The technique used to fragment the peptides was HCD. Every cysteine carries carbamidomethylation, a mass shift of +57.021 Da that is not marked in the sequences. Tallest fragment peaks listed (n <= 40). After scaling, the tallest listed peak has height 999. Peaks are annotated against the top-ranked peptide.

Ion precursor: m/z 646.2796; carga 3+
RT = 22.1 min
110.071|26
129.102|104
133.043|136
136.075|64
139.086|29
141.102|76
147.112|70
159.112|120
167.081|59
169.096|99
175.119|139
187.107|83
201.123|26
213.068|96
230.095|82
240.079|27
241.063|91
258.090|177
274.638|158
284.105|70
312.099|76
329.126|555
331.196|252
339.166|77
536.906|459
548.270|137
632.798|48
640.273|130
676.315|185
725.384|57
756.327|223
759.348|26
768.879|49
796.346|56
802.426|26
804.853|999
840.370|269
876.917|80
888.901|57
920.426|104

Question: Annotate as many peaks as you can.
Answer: [(175.119, "y1 +R"), (548.270, "y4 +CGR"), (274.638, "y4^2"), (632.798, "y11^2"), (676.315, "y12^2 +S"), (756.327, "y13^2 +C"), (804.853, "y14^2 +P"), (536.906, "y14^3"), (840.370, "y15^2 +A"), (888.901, "y16^2 +P"), (258.090, "b2 +CP"), (329.126, "b3 +A"), (796.346, "y14-NH3^2"), (240.079, "b2-H2O"), (133.043, "a1"), (230.095, "a2"), (640.273, "precursor-H2O^3"), (141.102, "int. PA-CO"), (169.096, "int. PA")]

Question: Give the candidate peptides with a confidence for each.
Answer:
#1 CPAPCSCAGTLVDCGRR (prob. 99%)